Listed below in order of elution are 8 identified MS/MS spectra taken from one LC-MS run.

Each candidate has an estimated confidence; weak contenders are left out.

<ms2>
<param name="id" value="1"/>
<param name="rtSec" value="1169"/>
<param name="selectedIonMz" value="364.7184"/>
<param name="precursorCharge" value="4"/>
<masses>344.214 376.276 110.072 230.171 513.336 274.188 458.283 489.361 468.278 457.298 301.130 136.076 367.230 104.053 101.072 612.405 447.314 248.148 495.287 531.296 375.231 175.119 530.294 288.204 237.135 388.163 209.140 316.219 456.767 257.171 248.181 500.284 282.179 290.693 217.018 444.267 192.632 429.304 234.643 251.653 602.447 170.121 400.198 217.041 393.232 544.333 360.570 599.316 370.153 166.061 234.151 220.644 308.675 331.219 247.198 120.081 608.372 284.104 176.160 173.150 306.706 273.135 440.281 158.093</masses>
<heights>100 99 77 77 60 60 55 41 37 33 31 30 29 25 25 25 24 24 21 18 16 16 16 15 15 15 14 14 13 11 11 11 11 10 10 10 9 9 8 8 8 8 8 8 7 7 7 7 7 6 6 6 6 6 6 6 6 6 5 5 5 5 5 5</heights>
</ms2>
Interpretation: (tmt)-NLSYHVHK(tmt)
P(correct): 0.99
Other possibilities: none
Modifications: a TMT 6/10/11-plex tag on the N-terminus and a TMT 6/10/11-plex tag on K8
Peak assignments: {"immonium H": 110.07, "immonium Y": 136.08, "cleaved tag": 230.17, "y2²⁺": 257.17, "y3²⁺": 306.71, "a1": 316.22, "b1": 344.21, "SYH-H2O internal": 370.15, "y4²⁺": 375.23, "y1": 376.28, "SYH internal": 388.16, "YHV internal": 400.20, "a2": 429.30, "y5²⁺": 456.77, "b2": 457.30, "y6²⁺": 500.28, "y2": 513.34, "b3": 544.33, "y3": 612.41}

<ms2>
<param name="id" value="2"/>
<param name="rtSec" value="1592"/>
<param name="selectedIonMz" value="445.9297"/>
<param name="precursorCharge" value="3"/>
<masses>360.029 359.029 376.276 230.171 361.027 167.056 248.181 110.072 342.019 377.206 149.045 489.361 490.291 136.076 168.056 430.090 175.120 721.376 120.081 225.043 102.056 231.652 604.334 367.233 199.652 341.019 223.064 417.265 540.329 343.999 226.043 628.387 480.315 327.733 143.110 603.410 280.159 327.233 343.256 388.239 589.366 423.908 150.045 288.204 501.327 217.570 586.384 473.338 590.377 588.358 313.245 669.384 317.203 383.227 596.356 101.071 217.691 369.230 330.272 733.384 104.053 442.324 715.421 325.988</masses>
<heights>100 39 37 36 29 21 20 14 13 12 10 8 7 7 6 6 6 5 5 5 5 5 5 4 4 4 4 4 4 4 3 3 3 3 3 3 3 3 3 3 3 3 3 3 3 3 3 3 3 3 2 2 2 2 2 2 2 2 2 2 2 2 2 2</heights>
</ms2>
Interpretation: (tmt)-M(ox)INENLK(tmt)
P(correct): 0.99
Other possibilities: none
Modifications: a TMT 6/10/11-plex tag on the N-terminus, oxidation on M1 and a TMT 6/10/11-plex tag on K7
Peak assignments: {"immonium E": 102.06, "immonium M": 104.05, "cleaved tag": 230.17, "y1": 376.28, "b1": 377.21, "y2": 489.36, "b2": 490.29, "y3-NH3": 586.38, "y3": 603.41, "b3": 604.33, "b4-CH4SO": 669.38, "y4-NH3": 715.42, "b4": 733.38}

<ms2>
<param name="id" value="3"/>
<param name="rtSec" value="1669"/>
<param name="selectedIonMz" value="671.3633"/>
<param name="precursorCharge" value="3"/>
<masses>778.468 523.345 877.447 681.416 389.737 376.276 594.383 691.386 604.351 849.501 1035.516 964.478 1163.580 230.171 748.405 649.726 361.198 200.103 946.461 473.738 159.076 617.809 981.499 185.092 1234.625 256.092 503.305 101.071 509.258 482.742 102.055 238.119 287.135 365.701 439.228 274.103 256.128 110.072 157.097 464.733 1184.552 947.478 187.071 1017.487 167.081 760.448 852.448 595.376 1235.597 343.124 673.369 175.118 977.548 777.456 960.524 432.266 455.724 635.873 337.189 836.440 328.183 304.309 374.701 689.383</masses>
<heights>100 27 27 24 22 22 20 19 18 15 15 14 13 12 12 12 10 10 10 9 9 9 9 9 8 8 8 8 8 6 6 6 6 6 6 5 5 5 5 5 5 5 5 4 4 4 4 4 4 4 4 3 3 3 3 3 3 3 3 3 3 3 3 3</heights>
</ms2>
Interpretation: (tmt)-TTATSGESAQAPSAFK(tmt)
P(correct): 0.99
Other possibilities: none
Modifications: a TMT 6/10/11-plex tag on the N-terminus and a TMT 6/10/11-plex tag on K16
Peak assignments: {"immonium Q": 101.07, "immonium E": 102.06, "PS-CO internal": 157.10, "SA internal": 159.08, "PS-H2O internal": 167.08, "PS internal": 185.09, "GE internal": 187.07, "AQ internal": 200.10, "cleaved tag": 230.17, "APS-H2O internal": 238.12, "SGE-H2O internal": 256.09, "APS internal": 256.13, "SGE internal": 274.10, "SAQ internal": 287.14, "y1": 376.28, "y5²⁺": 389.74, "b2": 432.27, "b3": 503.31, "y2": 523.35, "y3": 594.38, "b4": 604.35, "b5-H2O": 673.37, "y4": 681.42, "b5": 691.39, "b6": 748.41, "y5": 778.47, "y6": 849.50, "b7": 877.45, "b8-H2O": 946.46, "b8": 964.48, "b9": 1035.52, "b10": 1163.58}

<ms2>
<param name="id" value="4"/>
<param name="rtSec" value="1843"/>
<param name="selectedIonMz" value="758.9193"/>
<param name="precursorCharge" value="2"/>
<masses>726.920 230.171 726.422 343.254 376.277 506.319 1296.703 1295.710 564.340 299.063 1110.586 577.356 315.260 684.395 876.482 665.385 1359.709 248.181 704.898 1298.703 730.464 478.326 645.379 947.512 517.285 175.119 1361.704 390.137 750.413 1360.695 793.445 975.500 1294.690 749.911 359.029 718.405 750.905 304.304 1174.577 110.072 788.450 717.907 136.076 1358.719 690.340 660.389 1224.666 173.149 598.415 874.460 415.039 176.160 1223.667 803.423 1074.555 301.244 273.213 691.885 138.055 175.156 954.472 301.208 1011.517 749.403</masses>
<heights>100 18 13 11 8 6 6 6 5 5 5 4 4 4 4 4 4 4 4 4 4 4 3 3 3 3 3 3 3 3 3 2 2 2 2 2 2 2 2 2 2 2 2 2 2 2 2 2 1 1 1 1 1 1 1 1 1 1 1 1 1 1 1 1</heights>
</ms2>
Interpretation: (tmt)-LYAM(ox)QTGMK(tmt)
P(correct): 0.99
Other possibilities: none
Modifications: a TMT 6/10/11-plex tag on the N-terminus, oxidation on M4 and a TMT 6/10/11-plex tag on K9
Peak assignments: {"immonium Y": 136.08, "cleaved tag": 230.17, "a1": 315.26, "b1": 343.25, "y1": 376.28, "a2": 478.33, "b2": 506.32, "y3": 564.34, "b3": 577.36, "b4-CH4SO": 660.39, "y4": 665.39, "prec-CH4SO²⁺": 726.92, "prec-H2O²⁺": 749.91, "prec-H2O²⁺ 13C": 750.41, "b5-CH4SO": 788.45, "y5": 793.45, "y6-CH4SO": 876.48, "y7": 1011.52, "y8-CH4SO": 1110.59, "y8": 1174.58}

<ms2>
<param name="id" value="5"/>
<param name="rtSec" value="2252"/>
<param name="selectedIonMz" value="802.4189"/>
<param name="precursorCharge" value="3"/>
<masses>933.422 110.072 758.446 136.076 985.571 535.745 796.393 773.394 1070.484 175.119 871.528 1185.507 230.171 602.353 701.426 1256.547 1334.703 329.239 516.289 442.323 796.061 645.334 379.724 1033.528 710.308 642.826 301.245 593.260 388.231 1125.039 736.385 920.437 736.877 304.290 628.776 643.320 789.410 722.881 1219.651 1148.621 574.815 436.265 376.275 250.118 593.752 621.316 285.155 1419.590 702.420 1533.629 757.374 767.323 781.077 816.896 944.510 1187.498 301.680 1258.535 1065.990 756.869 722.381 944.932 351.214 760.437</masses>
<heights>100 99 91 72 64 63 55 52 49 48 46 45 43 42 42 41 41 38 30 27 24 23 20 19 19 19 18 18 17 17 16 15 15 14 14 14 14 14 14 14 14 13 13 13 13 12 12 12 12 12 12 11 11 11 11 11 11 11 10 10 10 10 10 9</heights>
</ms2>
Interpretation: (tmt)-YNNPAMLHNIDQEM(ox)LK(tmt)
P(correct): 0.90
Other possibilities: none
Modifications: a TMT 6/10/11-plex tag on the N-terminus, oxidation on M14 and a TMT 6/10/11-plex tag on K16
Peak assignments: {"immonium H": 110.07, "immonium Y": 136.08, "cleaved tag": 230.17, "y1": 376.28, "b3": 621.32, "b9²⁺": 642.83, "b11²⁺": 756.87, "b11²⁺ 13C": 757.37, "prec-CH4SO³⁺": 781.08, "b5": 789.41, "b6": 920.44, "b7": 1033.53}
Apparently also in the isolation window: (tmt)-VIC(cam)VGLNYADHC(cam)QEQNVR, 3+, precursor 802.06. Ions: y1 175.12, y3 388.23, b2 442.32, y4 516.29, b3 602.35, b6 871.53, y7 933.42, b7 985.57, b8 1148.62, y9 1185.51

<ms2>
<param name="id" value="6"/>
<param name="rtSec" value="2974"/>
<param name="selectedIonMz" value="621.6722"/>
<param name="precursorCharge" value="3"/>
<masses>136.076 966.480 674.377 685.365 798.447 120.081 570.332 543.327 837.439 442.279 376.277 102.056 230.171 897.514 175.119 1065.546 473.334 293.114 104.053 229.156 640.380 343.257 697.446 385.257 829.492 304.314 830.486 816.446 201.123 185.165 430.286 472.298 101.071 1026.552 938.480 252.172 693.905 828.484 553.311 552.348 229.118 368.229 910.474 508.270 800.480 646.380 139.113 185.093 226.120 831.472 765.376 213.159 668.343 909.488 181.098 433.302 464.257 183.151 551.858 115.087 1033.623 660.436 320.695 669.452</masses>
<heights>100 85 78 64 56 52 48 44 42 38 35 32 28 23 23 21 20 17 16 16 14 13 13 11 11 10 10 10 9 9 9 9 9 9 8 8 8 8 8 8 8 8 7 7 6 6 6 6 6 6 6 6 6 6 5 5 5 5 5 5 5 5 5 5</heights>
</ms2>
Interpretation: (tmt)-LEAMYEVIDQGPIR
P(correct): 0.99
Other possibilities: none
Modifications: a TMT 6/10/11-plex tag on the N-terminus
Peak assignments: {"immonium Q": 101.07, "immonium E": 102.06, "immonium M": 104.05, "immonium Y": 136.08, "y1": 175.12, "VI-CO internal": 185.17, "EV-CO internal": 201.12, "VI internal": 213.16, "EV internal": 229.12, "cleaved tag": 230.17, "YE internal": 293.11, "b1": 343.26, "y3-NH3": 368.23, "y3": 385.26, "y4": 442.28, "b2": 472.30, "b3": 543.33, "y5-NH3": 553.31, "y5": 570.33, "a4": 646.38, "y6-NH3": 668.34, "b4": 674.38, "y6": 685.37, "y7": 798.45, "b5": 837.44, "y8": 897.51, "a6": 938.48, "b6": 966.48, "y9": 1026.55, "b7": 1065.55}

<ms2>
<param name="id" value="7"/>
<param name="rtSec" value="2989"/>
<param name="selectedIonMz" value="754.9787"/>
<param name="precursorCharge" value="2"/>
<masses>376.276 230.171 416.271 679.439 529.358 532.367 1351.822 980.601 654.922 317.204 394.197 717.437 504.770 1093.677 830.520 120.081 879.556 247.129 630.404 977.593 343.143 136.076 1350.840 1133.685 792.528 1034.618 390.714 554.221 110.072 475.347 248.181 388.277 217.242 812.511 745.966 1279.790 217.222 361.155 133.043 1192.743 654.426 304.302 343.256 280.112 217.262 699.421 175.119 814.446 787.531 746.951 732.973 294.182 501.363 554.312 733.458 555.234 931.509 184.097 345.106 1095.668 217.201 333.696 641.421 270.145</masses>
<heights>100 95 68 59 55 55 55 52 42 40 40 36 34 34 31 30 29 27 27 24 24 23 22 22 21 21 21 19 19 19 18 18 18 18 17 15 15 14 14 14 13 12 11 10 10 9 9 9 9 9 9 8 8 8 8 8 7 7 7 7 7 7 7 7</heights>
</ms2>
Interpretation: (tmt)-SVITSIFGVK(tmt)
P(correct): 0.99
Other possibilities: none
Modifications: a TMT 6/10/11-plex tag on the N-terminus and a TMT 6/10/11-plex tag on K10
Peak assignments: {"immonium F": 120.08, "cleaved tag": 230.17, "b1": 317.20, "y1": 376.28, "a2": 388.28, "b2": 416.27, "y2": 475.35, "a3": 501.36, "b3": 529.36, "y3": 532.37, "b4": 630.40, "y4": 679.44, "b5-H2O": 699.42, "b5": 717.44, "prec-H2O²⁺": 745.97, "y5": 792.53, "b6-H2O": 812.51, "b6": 830.52, "y6": 879.56, "b7": 977.59, "y7": 980.60, "b8": 1034.62, "y8": 1093.68, "b9": 1133.69, "y9": 1192.74}

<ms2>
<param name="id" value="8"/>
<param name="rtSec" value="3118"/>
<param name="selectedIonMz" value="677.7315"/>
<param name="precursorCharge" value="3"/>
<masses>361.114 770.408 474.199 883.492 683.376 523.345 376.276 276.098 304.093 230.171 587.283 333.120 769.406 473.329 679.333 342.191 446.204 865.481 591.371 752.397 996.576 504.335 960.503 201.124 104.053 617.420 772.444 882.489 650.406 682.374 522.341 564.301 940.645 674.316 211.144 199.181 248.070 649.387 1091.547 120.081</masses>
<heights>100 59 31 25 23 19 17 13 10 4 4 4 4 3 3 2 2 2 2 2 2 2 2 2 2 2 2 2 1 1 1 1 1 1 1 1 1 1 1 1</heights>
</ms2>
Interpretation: (tmt)-GATALEMGMPLLLQK(tmt)
P(correct): 0.90
Other possibilities: none
Modifications: a TMT 6/10/11-plex tag on the N-terminus and a TMT 6/10/11-plex tag on K15
Peak assignments: {"immonium M": 104.05, "cleaved tag": 230.17, "y1": 376.28, "y2": 504.34, "y3": 617.42, "b6": 772.44, "y6": 940.65, "b8": 960.50, "b9": 1091.55}

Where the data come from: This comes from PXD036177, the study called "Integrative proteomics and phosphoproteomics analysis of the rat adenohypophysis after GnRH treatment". Sample source (organism): Rattus norvegicus. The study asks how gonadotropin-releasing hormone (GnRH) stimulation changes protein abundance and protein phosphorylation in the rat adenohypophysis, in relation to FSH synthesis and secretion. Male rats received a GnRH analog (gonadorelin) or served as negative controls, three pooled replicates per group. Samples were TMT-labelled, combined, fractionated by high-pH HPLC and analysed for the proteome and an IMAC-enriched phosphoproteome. Sample details: material: adenohypophysis; multiplexed conditions: negative control and GnRH (gonadorelin) treated. The proteins were cleaved with trypsin. Instrument = Q Exactive HF; fragmentation = HCD.